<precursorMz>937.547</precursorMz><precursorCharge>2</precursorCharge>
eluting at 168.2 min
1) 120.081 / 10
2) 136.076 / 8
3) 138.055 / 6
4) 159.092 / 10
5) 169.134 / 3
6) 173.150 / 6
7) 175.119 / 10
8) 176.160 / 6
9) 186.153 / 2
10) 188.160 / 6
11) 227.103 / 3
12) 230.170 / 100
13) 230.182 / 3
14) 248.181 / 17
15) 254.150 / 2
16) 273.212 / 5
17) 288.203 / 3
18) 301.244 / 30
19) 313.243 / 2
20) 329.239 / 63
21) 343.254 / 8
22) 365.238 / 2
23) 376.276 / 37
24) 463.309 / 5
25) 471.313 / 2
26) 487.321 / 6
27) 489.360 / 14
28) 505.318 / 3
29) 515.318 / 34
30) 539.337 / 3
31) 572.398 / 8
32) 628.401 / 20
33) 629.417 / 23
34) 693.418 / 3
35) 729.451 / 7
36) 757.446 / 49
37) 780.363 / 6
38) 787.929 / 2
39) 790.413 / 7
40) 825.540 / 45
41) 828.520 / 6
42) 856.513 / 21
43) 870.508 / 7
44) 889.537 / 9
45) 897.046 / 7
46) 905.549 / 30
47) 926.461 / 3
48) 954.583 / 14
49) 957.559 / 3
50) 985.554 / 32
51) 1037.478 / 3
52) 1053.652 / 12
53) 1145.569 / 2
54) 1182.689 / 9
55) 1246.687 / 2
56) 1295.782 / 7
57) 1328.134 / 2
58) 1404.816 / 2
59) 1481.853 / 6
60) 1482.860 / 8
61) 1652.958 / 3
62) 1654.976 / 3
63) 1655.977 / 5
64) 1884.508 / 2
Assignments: 376.276 [y1 +K[TMT6plex]]; 489.360 [y2 +L]; 693.418 [y4 +GM[Oxidation]]; 889.537 [y6 +PV]; 1246.687 [y9 +EVE]; 329.239 [b1 +[TMT6plex]-V]; 515.318 [b2 +W]; 628.401 [b3 +L]; 757.446 [b4 +E]; 856.513 [b5 +V]; 985.554 [b6 +E]; 572.398 [y3-CH4SO]; 629.417 [y4-CH4SO]; 825.540 [y6-CH4SO]; 954.583 [y7-CH4SO]; 1053.652 [y8-CH4SO]; 1182.689 [y9-CH4SO]; 1295.782 [y10-CH4SO]; 1481.853 [y11-CH4SO]; 301.244 [a1]; 487.321 [a2]; 729.451 [a4]; 828.520 [a5]; 957.559 [a6]; 905.549 [precursor-CH4SO++]; 227.103 [int(EP)]; 254.150 [int(PVG)]; 159.092 [immonium W]; 230.170 [tag ion]; 1482.860 [y11-CH4SO M+1]
Best candidate: [TMT6plex]-VWLEVEPVGM[Oxidation]LK[TMT6plex]
Confidence: 99%
Other contenders: none in contention
PTMs: a TMT 6/10/11-plex tag on the N-terminus, oxidation on M10 and a TMT 6/10/11-plex tag on K12 | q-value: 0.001 | Taxon: Homo sapiens | Observed mass: 1873.079 Da | Stretches of unproven order: P7-V8, G9-M10

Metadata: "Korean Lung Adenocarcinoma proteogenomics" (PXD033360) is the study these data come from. The specimen is from Homo sapiens. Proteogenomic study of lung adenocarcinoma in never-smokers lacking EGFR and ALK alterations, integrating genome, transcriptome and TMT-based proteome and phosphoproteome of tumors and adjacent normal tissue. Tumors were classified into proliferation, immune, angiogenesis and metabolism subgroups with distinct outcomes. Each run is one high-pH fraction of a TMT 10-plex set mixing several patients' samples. Sample conditions: material: lung tissue; clinical group: never-smoker lung adenocarcinoma without EGFR or ALK alteration; extract: tryptic peptides, high-pH reversed-phase fraction, global proteome; fraction: 11. Proteins were digested with trypsin. Mass spectrometer: Q Exactive. Fragmentation method: HCD.